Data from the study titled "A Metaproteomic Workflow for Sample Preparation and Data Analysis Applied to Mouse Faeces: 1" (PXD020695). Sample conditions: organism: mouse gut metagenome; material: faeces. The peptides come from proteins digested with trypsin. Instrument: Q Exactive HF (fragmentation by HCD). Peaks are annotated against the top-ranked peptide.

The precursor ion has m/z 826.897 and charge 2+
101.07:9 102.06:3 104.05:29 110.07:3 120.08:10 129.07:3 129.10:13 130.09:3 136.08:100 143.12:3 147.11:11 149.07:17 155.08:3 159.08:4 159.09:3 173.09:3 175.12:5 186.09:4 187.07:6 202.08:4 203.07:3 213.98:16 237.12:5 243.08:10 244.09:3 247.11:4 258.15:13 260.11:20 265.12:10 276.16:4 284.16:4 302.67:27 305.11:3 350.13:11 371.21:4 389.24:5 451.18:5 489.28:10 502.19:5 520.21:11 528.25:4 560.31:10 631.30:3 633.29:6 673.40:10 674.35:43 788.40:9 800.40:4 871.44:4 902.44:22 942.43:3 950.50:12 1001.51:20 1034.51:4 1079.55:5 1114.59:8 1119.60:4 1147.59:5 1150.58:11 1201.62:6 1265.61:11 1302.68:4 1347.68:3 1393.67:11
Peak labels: 101.07 is immonium Q; 102.06 is immonium E; 104.05 is immonium M; 136.08 is immonium Y; 175.12 is y1; 243.08 is b2-NH3; 260.11 is b2; 489.28 is y4; 560.31 is y5; 673.40 is y6; 950.50 is y8; 1079.55 is y9; 1150.58 is y10; 1265.61 is y11; 1393.67 is y12
Candidate: MQQDAENYLANLSR (90%)
Chemical formula: C68H109N21O25S
Calculated monoisotopic mass: 1651.7624 Da
Cleavages seen: 9 of 13